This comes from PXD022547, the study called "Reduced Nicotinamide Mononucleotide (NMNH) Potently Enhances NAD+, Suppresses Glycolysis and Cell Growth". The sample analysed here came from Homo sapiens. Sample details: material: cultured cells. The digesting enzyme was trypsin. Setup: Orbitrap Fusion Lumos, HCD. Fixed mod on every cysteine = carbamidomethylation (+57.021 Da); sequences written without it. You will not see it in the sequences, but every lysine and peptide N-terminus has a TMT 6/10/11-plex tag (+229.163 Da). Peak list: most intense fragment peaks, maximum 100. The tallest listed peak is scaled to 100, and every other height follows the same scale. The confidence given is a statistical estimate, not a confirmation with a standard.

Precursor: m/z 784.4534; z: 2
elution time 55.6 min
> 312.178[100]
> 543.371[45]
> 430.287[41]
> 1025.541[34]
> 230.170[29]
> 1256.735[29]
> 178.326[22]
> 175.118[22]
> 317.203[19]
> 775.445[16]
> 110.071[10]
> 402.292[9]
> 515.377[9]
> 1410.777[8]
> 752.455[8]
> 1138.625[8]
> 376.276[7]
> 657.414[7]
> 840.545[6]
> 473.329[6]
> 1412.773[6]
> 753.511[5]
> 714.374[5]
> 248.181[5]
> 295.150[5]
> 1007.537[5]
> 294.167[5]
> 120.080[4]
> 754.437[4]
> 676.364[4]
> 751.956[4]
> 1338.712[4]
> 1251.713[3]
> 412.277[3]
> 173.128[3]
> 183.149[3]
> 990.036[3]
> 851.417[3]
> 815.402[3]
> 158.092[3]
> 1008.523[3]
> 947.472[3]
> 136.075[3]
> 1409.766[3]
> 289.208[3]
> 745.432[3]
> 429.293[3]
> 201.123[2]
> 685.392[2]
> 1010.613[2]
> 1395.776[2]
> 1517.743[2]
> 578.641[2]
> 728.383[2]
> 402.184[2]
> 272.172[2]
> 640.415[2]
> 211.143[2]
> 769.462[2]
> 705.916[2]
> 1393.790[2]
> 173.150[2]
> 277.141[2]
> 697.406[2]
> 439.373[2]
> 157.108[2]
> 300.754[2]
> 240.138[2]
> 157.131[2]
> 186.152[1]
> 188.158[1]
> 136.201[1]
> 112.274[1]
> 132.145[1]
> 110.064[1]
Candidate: SLLPLSTSLDHR, 0.99
Modifications: only the fixed ones
Theoretical neutral mass: 1566.8932 Da
Explained intensity: 74%
From protein: Gem-associated protein 5 (GEMIN5, Q8TEQ6)
Neutral mass: 1566.892 Da
Order not fixed by the main ion series: P4-L5, T7-D10
Fragment assignments: y1 175.12, y2 312.18, y7 815.40, y9 1025.54, y10 1138.63, y11 1251.71, b1 317.20, b2 430.29, b3 543.37, b5 753.51, b6 840.55, b10 1256.74, b11 1393.79, b11^2 697.41, y1-H2O 157.11, y1-NH3 158.09, y2-H2O 294.17, y2-NH3 295.15, y9-H2O 1007.54, y9-NH3 1008.52, b2-H2O 412.28, b8-H2O 1010.61, a1 289.21, a2 402.29, a3 515.38, parent-H2O^2 775.45, int. LS-CO 173.13, int. LP-CO 183.15, int. LS 201.12, int. LP 211.14, imm H 110.07, tag ion 230.17